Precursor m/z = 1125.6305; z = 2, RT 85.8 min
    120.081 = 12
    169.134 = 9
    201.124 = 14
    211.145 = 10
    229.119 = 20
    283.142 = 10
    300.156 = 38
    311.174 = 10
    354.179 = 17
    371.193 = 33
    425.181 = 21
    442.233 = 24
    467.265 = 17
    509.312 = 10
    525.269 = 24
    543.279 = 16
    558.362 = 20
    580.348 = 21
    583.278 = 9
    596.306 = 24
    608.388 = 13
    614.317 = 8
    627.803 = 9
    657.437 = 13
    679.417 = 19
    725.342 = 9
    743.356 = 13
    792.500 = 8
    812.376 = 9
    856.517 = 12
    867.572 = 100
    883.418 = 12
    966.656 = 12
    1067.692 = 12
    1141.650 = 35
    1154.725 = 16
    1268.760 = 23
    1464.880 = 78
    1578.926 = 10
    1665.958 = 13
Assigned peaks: y8 (856.517), y11 (1141.650), y14 (1464.880), b3 (425.181), b7 (883.418), immonium F (120.081)
Best match: NYFLFTPLLPSTPVGTIELK (90%)
Formula: C109H168N22O29 | Calculated monoisotopic mass: 2249.2348 Da | Share of listed intensity explained: 22% | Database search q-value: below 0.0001 | Precursor neutral mass: 2249.246 Da

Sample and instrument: Sample organism: Saccharomyces cerevisiae. The sample: material: mitochondria; genotype: wild type; method: Orbitrap Exploris 480, DDA positive mode. Peptides were produced with trypsin as the protease. The data were collected using HCD fragmentation.